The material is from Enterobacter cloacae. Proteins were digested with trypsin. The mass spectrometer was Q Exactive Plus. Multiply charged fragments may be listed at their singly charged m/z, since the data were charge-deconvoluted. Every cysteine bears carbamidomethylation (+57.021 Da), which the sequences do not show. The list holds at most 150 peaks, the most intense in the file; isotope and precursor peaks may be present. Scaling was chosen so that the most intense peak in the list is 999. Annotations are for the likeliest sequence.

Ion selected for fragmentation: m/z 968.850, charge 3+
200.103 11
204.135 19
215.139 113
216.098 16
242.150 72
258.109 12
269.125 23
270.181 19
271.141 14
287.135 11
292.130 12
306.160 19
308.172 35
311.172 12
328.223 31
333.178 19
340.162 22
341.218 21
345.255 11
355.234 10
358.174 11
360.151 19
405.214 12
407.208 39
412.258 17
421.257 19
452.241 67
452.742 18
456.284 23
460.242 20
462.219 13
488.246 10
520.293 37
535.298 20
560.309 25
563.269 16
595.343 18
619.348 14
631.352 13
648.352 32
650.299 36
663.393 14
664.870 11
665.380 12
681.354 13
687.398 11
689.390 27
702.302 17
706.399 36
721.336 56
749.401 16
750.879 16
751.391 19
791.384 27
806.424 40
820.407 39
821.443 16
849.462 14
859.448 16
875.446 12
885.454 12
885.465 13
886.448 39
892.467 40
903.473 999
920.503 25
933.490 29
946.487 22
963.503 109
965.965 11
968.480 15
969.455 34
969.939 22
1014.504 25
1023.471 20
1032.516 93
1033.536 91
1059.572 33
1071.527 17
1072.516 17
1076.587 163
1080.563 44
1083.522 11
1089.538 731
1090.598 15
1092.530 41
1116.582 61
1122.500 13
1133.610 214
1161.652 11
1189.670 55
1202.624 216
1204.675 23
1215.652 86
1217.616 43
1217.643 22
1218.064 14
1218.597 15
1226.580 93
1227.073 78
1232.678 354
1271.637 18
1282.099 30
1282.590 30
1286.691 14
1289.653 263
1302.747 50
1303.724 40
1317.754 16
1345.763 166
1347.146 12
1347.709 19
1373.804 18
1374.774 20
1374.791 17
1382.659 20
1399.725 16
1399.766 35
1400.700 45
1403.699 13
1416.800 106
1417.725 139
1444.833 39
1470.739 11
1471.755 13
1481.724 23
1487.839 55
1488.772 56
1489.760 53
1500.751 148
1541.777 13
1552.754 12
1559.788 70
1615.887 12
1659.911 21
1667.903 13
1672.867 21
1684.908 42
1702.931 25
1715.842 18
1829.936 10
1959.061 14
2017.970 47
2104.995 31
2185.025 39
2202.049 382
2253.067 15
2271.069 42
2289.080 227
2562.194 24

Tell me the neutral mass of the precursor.
2903.528 Da; that is (m/z − 1.00728) times 3.

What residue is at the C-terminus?
R (arginine).

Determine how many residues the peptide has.
Number of residues: 28.

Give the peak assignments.
200.103 int. AQ
215.139 int. LT
216.098 int. QS
242.150 int. QL
258.109 int. GEA
269.125 int. AQS-H2O
270.181 int. IGV
271.141 int. AAQ
287.135 int. AQS
306.160 y2
308.172 b3
340.162 int. K[+43.0058]GE-H2O
341.218 int. IIN
355.234 int. VIAA
358.174 int. K[+43.0058]GE
407.208 y3
421.257 b4
452.241 y8 2+
452.742 y8 2+ isotope
520.293 y4
535.298 b5
648.352 y5
664.870 b13-NH3 2+
706.399 b6
749.401 y6
806.424 y7
875.446 b8-NH3
885.465 y8-H2O
886.448 y8-NH3
892.467 b8
903.473 y8
963.503 b9
1014.504 y9-H2O
1032.516 y9
1071.527 y10-H2O
1072.516 y10-NH3
1076.587 b10
1089.538 y10
1116.582 b11-NH3
1133.610 b11
1202.624 y11
1204.675 a12
1215.652 b12-NH3
1232.678 b12
1271.637 y12-H2O
1289.653 y12
1345.763 b13
1399.766 b14-NH3
1400.700 y13-NH3
1416.800 b14
1417.725 y13
1470.739 y14-H2O
1487.839 b15
1541.777 y15-H2O
1559.788 y15
1615.887 b16
1672.867 y16
1684.908 b17-H2O
1702.931 b17

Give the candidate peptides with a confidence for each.
1. GHIINK[+43.0058]GEAIGVIAAQSIGEPGTQLTMR (prob. 90%)

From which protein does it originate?
DNA-directed RNA polymerase subunit beta' (rpoC, A0A7H8UAG5), residues 906 to 933.

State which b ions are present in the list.
b3, b4, b5, b6, b8, b9, b10, b11, b12, b13, b14, b15, b16 and b17.

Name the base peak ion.
m/z 903.473 is labelled y8, which refers to the last 8 residues (PGTQLTMR), charge 1+.